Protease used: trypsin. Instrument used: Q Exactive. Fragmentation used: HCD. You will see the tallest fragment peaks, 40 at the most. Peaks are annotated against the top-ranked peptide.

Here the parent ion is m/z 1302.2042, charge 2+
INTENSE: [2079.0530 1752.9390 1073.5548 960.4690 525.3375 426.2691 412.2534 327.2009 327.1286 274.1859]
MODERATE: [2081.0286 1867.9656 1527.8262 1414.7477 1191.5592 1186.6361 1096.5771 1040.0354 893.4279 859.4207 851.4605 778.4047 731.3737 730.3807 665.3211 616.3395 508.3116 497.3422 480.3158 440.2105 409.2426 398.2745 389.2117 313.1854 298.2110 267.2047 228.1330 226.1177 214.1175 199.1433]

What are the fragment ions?
274.19 [y2]; 389.21 [y3]; 616.34 [y5]; 730.38 [y6]; 859.42 [y7]; 960.47 [y8]; 1073.55 [y9]; 1186.64 [y10]; 1414.75 [y12]; 1527.83 [y13]; 1752.94 [y15]; 1867.97 [y16]; 2079.05 [y18]; 1040.04 [y18++]; 1096.58 [y19++]; 199.14 [b2]; 298.21 [b3]; 412.25 [b4]; 525.34 [b5]; 851.46 [b8]; 508.31 [b5-NH3]; 497.34 [a5]; 214.12 [internal VN]; 226.12 [internal PQ]; 228.13 [internal NL]; 313.19 [internal VVN]; 327.13 [internal PND]; 327.20 [internal VNL]; 426.27 [internal VVNL]; 440.21 [internal LPND]; 665.32 [internal PNDPQL]

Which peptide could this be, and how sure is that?
VVVNLPNDPQLIDILTENNLDVR - 99%

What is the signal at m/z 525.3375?
The peak at m/z 525.3375 belongs to b5, i.e. the first 5 residues (VVVNL), charge 1+.

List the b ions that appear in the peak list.
b2, b3, b4, b5 and b8.

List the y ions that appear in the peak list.
y2, y3, y5, y6, y7, y8, y9, y10, y12, y13, y15, y16, y18 and y19.